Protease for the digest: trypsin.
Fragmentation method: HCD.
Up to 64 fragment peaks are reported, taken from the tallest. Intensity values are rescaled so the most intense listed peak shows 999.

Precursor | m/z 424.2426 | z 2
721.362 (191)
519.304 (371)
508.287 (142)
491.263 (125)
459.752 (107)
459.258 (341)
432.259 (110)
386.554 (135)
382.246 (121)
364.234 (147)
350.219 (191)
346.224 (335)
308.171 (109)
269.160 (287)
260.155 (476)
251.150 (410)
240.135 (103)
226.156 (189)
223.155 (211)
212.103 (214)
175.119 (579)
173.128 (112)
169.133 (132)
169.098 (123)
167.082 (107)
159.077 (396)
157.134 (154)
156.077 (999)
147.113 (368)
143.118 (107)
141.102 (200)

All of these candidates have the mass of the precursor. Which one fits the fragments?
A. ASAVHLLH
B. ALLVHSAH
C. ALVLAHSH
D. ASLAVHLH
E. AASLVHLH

It's A: ASAVHLLH. Count of matched b and y ions: 6 for A, 1 for B, 1 for C, 3 for D and 2 for E.

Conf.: secure
Marked peaks: {"y1": 156.08, "b2": 159.08, "b3-18": 212.10, "y2-18": 251.15, "y4^2": 260.16, "y2": 269.16, "internal AVH": 308.17, "internal VHL": 350.22, "y3-18": 364.23, "y3": 382.25, "y4": 519.30}